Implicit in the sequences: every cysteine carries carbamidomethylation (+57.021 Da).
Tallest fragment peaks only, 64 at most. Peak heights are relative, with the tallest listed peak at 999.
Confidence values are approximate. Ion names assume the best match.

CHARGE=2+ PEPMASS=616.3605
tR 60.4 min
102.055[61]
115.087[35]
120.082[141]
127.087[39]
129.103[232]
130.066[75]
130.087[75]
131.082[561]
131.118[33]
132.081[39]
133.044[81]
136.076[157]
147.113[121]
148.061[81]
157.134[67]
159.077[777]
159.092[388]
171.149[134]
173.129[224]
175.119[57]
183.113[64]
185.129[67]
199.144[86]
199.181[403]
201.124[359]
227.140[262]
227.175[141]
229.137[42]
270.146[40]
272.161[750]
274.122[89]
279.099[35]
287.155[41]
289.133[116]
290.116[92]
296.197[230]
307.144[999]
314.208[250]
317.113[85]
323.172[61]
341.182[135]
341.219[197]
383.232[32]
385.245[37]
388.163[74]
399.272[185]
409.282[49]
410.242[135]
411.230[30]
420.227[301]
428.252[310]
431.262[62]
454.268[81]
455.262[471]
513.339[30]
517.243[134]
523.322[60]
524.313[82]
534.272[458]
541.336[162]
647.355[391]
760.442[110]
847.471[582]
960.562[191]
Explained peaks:
147.113 y1
307.144 y2
420.227 y3
534.272 y4
647.355 y5
760.442 y6
847.471 y7
960.562 y8
159.077 b2
272.161 b3
385.245 b4
129.103 y1-18
130.087 y1-17
289.133 y2-18
290.116 y2-17
517.243 y4-17
454.268 b5-18
131.082 a2
157.134 internal AL-28
173.129 internal IS-28
183.113 internal IS-18
185.129 internal AL
199.181 internal LI-28
201.124 internal IS
227.175 internal LI
274.122 internal IC
296.197 internal LIS-18
314.208 internal LIS
341.219 internal IIN
388.163 internal NIC
428.252 internal SIIN
133.044 imm C(cam)
Match: SALISIINICK
Probability correct: 0.99
PTMs: only the fixed ones
Precursor mass error: +4.7 ppm
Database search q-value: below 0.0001
Neutral mass: 1230.706 Da
Order not shown by the fragments: S1-A2

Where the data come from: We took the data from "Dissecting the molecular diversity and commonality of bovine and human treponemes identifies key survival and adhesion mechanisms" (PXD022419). Sample details: material: cell pellet. Digestion of the proteins employed trypsin. Data were collected on Q Exactive.